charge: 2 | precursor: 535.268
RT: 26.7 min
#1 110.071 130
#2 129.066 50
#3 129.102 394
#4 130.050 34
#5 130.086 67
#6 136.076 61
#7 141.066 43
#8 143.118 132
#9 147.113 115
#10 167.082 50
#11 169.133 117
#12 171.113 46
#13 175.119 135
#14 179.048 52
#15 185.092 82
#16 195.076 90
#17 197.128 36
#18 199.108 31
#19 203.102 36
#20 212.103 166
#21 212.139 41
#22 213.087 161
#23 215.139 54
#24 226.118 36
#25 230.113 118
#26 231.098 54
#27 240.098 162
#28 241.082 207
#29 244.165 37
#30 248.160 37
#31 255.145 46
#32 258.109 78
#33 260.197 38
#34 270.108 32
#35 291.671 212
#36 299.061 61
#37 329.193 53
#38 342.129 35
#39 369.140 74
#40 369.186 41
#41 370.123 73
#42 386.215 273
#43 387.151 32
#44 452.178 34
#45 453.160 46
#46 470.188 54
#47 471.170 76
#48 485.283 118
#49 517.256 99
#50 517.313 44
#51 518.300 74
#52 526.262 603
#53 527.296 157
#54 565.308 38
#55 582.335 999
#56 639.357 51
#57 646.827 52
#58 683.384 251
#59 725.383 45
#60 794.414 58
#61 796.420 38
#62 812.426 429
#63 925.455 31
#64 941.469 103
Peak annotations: y1+ 175.119; y3+ 329.193; y4+ 386.215; y5+ 485.283; y6+ 582.335; y6++ 291.671; y7+ 683.384; y8+ 812.426; y9+ 941.469; b2+ 258.109; b3+ 387.151; y2-NH3+ 255.145; y4-NH3+ 369.186; y6-NH3+ 565.308; y8-H2O+ 794.414; b2-H2O+ 240.098; b2-NH3+ 241.082; b3-H2O+ 369.140; b3-NH3+ 370.123; b4-H2O+ 470.188; b4-NH3+ 471.170; a2+ 230.113; prec-H2O++ 526.262; internal PV-CO 169.133; internal TP-CO 171.113; internal PV 197.128; internal TP 199.108; internal ET-CO 203.102; internal GGP 212.103; internal ET-H2O 213.087; internal ET 231.098
Possible sequences:
  QEETPVGGPR 0.99
Molecular formula: C44H72N14O17 | Monoisotopic mass: 1068.5200 Da | Intensity explained: 68% | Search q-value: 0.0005 | Organism: Bos taurus | Neutral mass: 1068.521 Da | Peptide ends: one end was not made by the enzyme | Order not fixed by the main ion series: G8-P9

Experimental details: The sample material stems from Bos taurus. Sample details: material: rod outer segment membranes. Proteins were subjected to digestion with trypsin. Fragmentation by HCD; spectra measured on Orbitrap Exploris 480.